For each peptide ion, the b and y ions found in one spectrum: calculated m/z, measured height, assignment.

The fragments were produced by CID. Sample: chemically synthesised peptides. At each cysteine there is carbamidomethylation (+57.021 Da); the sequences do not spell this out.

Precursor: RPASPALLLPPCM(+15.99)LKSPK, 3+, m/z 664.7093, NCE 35
206.619 1 b4++
230.150 3 y4++
244.166 26 y2
254.161 12 b2
255.145 5 b5++
325.198 10 b3
331.198 38 y3
347.206 74 b7++
360.210 9 y6++
403.748 345 b8++
412.230 11 b4
440.225 16 y7++
459.293 16 y4
460.290 168 b9++
488.751 38 y8++
508.816 16 b10++
509.283 19 b5
537.278 999 y9++
557.343 23 b11++
572.377 26 y5
580.320 62 b6
593.820 88 y10++
637.358 77 b12++
650.362 45 y11++
693.404 224 b7
706.904 8 y12++
710.876 91 b13++
719.412 3 y6
742.422 8 y13++
767.418 9 b14++
790.949 12 y14++
806.488 470 b8
831.465 21 b15++
834.465 17 y15++
874.981 27 b16++
879.443 16 y7
918.510 61 y17++
919.572 689 b9
923.508 11 b17++
976.495 99 y8
1016.625 4 b10
1073.548 628 y9
1113.678 2 b11
1186.632 18 y10
1299.716 1 y11
1420.744 1 b13

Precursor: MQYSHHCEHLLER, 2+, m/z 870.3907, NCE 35
260.106 27 b2
304.162 35 y2
417.246 126 y3
423.170 48 b3
478.735 12 y7++
510.202 18 b4
530.330 116 y4
537.200 4 b8++
547.264 144 y8++
605.729 21 b9++
615.793 229 y9++
647.261 122 b5
659.309 186 y10++
662.271 47 b10++
667.389 375 y5
718.814 41 b11++
740.841 539 y11++
783.335 62 b12++
784.320 268 b6
796.431 318 y6
804.870 55 y12++
944.350 65 b7
956.462 670 y7
1073.393 219 b8
1093.521 999 y8
1210.452 98 b9
1230.580 210 y9
1317.612 160 y10
1323.536 112 b10
1436.620 69 b11
1480.675 85 y11
1565.662 170 b12
1608.734 1 y12

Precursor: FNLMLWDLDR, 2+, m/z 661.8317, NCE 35
262.119 303 b2
290.146 57 y2
375.203 301 b3
403.230 87 y3
409.214 5 y6++
474.734 1 y7++
506.243 134 b4
518.257 391 y4
531.276 54 y8++
588.298 22 y9++
619.327 300 b5
704.336 999 y5
805.407 131 b6
817.420 839 y6
920.433 50 b7
948.461 643 y7
1033.518 40 b8
1061.545 373 y8
1148.544 42 b9
1175.588 15 y9

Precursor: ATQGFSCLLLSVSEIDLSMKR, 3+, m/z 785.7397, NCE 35
261.147 9 y4++
301.151 22 b3
303.214 5 y2
317.689 29 y5++
358.172 78 b4
375.202 17 y6++
434.254 14 y3
496.266 22 y8++
505.241 113 b5
521.286 40 y4
539.782 25 y9++
589.316 41 y10++
592.273 38 b6
632.832 159 y11++
634.370 91 y5
689.374 261 y12++
745.916 338 y13++
749.397 116 y6
752.303 50 b7
802.458 158 y14++
862.482 44 y7
865.387 38 b8
882.473 568 y15++
978.471 33 b9
991.524 39 y8
999.524 999 y17++
1078.556 60 y9
1091.050 16 b20++
1142.587 19 y20++
1177.625 16 y10
1178.587 14 b11
1264.657 23 y11
1277.656 4 b12
1364.688 4 b13
1377.741 5 y12
1493.730 3 b14
1606.815 1 b15
1721.841 2 b16
1834.926 1 b17

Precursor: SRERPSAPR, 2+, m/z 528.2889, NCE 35
175.119 680 y1
215.624 85 y4++
244.140 316 b2
264.150 127 y5++
265.146 90 b4++
272.172 310 y2
313.672 46 b5++
342.201 136 y6++
343.209 133 y3
357.188 92 b6++
373.183 646 b3
430.241 223 y4
441.233 745 b8++
626.337 28 b5
713.369 160 b6
784.406 142 b7
812.437 384 y7
881.459 999 b8
968.538 49 y8

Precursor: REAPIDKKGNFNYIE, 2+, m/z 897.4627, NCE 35
261.145 4 y2
286.151 22 b2
357.188 41 b3
424.208 4 y3
454.241 10 b4
469.775 2 b8++
498.285 3 b9++
538.251 14 y4
555.307 6 b10++
567.325 89 b5
614.304 7 y10++
628.841 34 b11++
682.352 831 b6
685.862 103 b12++
719.372 13 y12++
767.394 382 b13++
799.362 5 y6
810.447 250 b7
819.412 12 y14++
823.936 999 b14++
856.384 39 y7
938.542 213 b8
984.479 119 y8
995.563 26 b9
1109.606 47 b10
1112.573 459 y9
1227.600 33 y10
1256.675 58 b11
1340.684 3 y11
1370.718 17 b12
1437.737 33 y12
1508.774 21 y13
1533.781 1 b13
1637.817 4 y14
1646.865 1 b14

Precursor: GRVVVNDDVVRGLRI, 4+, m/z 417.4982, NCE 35
132.102 4 y1
157.103 10 b3++
201.147 11 y3++
205.475 1 y5+++
206.637 33 b4++
214.130 39 b2
256.171 324 b5++
288.203 8 y2
307.708 31 y5++
309.863 8 y8+++
313.193 200 b6++
313.198 200 b3
348.205 74 y9+++
357.243 182 y6++
370.706 146 b7++
386.219 535 y10+++
401.287 17 y3
406.777 203 y7++
412.267 85 b4
419.242 1 y11+++
422.902 1 b12+++
428.220 41 b8++
452.265 4 y12+++
458.309 6 y4
460.597 5 b13+++
464.290 270 y8++
477.754 31 b9++
485.288 13 y13+++
511.335 204 b5
512.630 185 b14+++
521.804 463 y9++
527.288 11 b10++
537.321 4 y14+++
578.825 999 y10++
605.339 21 b11++
614.410 1 y5
625.378 22 b6
628.359 112 y11++
633.849 17 b12++
677.894 1 y12++
740.405 3 b7
855.432 4 b8
954.500 1 b9

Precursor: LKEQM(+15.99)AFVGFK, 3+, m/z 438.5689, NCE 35
147.113 31 y1
186.118 7 b3++
225.639 69 y4++
242.186 93 b2
250.147 3 b4++
294.181 24 y2
299.173 67 y5++
323.665 168 b5++
334.692 14 y6++
351.203 509 y3
359.184 194 b6++
371.229 40 b3
408.210 141 y7++
432.718 298 b7++
450.271 693 y4
472.239 26 y8++
482.252 80 b8++
499.287 38 b4
510.763 13 b9++
536.760 201 y9++
584.297 35 b10++
597.340 458 y5
600.808 999 y10++
646.323 34 b5
668.377 247 y6
717.360 98 b6
815.412 20 y7
864.428 43 b7
943.471 3 y8
963.497 1 b8
1020.518 6 b9
1072.513 3 y9

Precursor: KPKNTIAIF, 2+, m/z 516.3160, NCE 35
166.086 60 y1
226.155 53 b2
279.170 127 y2
285.174 2 b5++
341.716 27 b6++
350.207 12 y3
354.250 48 b3
377.235 128 b7++
433.777 999 b8++
452.269 15 y8++
463.292 8 y4
468.293 13 b4
564.339 7 y5
569.341 27 b5
678.382 3 y6
682.425 194 b6
753.462 379 b7
806.477 35 y7
866.546 158 b8
903.530 59 y8